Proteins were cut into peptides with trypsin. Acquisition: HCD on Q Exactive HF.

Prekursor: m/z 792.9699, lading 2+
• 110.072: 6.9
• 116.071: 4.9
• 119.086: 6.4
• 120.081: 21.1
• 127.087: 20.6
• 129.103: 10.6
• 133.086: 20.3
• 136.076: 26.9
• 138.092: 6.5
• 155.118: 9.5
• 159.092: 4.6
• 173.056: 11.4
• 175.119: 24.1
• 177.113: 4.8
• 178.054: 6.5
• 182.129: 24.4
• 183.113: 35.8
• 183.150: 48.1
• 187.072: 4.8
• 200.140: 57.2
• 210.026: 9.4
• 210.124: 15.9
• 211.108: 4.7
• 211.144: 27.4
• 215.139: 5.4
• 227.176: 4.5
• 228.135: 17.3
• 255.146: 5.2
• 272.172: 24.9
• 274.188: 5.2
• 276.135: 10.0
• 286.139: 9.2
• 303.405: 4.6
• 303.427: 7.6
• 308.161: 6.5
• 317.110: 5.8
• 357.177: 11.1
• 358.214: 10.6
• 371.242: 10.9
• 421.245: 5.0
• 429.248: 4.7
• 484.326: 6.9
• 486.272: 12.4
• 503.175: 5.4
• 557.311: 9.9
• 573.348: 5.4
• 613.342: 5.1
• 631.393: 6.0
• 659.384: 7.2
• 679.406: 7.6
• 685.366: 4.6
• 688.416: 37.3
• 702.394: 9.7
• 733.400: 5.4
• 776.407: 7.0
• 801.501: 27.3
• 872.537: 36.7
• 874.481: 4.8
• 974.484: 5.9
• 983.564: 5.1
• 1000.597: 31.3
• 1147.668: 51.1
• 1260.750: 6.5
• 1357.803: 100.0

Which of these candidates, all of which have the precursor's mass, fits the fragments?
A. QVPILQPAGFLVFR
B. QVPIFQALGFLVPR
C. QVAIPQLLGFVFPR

B
Matching the b and y ions to the spectrum gives 6 for A, 14 for B and 5 for C.

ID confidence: very high
Marked peaks: F immonium = 120.081, y1 = 175.119, internal PI-CO = 183.150, a2 = 200.140, b2-H2O = 210.124, b2-NH3 = 211.108, internal PI = 211.144, b2 = 228.135, y2-NH3 = 255.146, y2 = 272.172, internal FQ = 276.135, b3-NH3 = 308.161, internal PIF = 358.214, y3 = 371.242, b4-NH3 = 421.245, y4 = 484.326, internal PIFQ = 486.272, internal PIFQA = 557.311, y5 = 631.393, y12^2 = 679.406, y6 = 688.416, y7 = 801.501, y8 = 872.537, y9-NH3 = 983.564, y9 = 1000.597, y10 = 1147.668, y11 = 1260.750, y12 = 1357.803